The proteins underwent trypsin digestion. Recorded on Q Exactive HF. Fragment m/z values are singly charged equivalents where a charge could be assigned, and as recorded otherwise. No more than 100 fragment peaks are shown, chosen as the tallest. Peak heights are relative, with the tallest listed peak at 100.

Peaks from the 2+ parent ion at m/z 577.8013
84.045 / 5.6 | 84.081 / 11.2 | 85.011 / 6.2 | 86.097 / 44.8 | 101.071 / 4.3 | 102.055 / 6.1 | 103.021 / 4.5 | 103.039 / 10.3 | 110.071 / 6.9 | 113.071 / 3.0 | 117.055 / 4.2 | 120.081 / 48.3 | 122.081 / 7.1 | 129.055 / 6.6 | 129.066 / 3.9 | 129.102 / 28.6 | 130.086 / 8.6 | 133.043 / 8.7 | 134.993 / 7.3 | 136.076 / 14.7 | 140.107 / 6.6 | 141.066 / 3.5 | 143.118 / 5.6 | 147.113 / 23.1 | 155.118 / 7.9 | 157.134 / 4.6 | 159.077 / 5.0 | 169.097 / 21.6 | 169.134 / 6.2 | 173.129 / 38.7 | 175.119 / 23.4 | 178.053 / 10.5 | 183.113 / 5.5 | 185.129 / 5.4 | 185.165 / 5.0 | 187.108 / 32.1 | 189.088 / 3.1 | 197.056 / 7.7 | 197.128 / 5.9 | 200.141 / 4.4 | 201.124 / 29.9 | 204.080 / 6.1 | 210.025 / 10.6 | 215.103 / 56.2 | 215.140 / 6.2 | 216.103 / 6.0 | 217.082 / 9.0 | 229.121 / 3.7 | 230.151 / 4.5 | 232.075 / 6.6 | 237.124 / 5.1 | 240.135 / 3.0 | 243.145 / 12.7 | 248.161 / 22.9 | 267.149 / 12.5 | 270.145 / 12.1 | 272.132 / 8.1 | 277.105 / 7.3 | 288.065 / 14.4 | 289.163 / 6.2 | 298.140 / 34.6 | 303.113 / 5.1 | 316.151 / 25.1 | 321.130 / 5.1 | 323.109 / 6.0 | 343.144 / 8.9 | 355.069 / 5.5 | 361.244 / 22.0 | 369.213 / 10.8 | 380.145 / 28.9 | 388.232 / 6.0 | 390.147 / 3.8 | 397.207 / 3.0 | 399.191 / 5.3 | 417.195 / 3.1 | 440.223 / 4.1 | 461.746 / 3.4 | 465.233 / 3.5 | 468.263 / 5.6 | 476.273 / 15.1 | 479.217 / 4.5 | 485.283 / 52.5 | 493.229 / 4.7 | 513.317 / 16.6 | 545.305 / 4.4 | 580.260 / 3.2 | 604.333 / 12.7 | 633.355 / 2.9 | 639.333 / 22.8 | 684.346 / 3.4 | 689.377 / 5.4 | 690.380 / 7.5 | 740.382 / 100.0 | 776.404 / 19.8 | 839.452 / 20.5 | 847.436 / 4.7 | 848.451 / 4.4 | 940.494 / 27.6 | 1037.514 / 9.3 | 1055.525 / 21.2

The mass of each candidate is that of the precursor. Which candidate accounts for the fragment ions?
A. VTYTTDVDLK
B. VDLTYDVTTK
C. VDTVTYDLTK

Answer: C

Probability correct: 0.99
Peak assignments:
- y6, 740.38
- b2, 215.10
- Imm-L/I, 86.10
- int. TV-CO, 173.13
- b3-H2O, 298.14
- a2, 187.11
- int. TV, 201.12
- int. TYD, 380.15
- y1-H2O, 129.10
- y8, 940.49
- b3, 316.15
- y1, 147.11
- y2, 248.16
- y5, 639.33
- y3, 361.24
- y9, 1055.53
- y7, 839.45
- y4, 476.27
- Imm-Y, 136.08
- Imm-K-NH3, 84.08
- y9-H2O, 1037.51
- int. DT, 217.08
- y1-NH3, 130.09
- int. LT, 215.14
- int. LT-H2O, 197.13
- int. TV-H2O, 183.11
- int. TYDL, 493.23
- int. VTYD, 479.22
- y2-H2O, 230.15
- int. TVTY, 465.23
- y8-H2O++, 461.75
- int. DT-CO, 189.09
- int. DTVT, 417.20
- b4-H2O, 397.21